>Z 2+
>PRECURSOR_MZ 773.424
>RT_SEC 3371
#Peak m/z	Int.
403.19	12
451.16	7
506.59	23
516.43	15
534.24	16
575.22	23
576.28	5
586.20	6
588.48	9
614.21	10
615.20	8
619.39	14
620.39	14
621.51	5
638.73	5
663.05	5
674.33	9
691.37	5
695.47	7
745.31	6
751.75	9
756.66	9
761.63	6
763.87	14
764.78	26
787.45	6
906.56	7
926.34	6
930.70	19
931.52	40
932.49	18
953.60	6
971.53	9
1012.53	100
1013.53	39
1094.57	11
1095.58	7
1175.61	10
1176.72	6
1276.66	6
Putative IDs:
1. VGITYPQLVGDVER: secure
Mods: none; Molecular formula: C69H112N18O22; Calculated mass: 1544.8199 Da; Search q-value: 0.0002; Measured neutral mass: 1544.833 Da
Ions assigned: y9 (1012.53), y9 iso1 (1013.53), y5 (575.22), b5 (534.24), y3 (403.19), y10 (1175.61), y10++ (588.48), y6 (674.33), b9 (971.53), y12++ (695.47), y11 (1276.66), b9-H2O (953.60), y10 iso1 (1176.72), y7 (787.45), y5 iso1 (576.28), y11++ (638.73)

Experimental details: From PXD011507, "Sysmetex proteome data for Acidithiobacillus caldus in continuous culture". The biological source of the sample is Acidithiobacillus caldus. Sample conditions: strain: DSM 8584; genome: GCF_000175575.2; setting: axenic continuous culture, 38 °C; medium: Mackintosh basal salt medium with 5 mM potassium tetrathionate, pH 2.0. Enzyme used for proteolysis: trypsin. Spectra were acquired by CID fragmentation; the instrument was LTQ Orbitrap Elite. Fragment masses are of low resolution, good to about 0.5 m/z.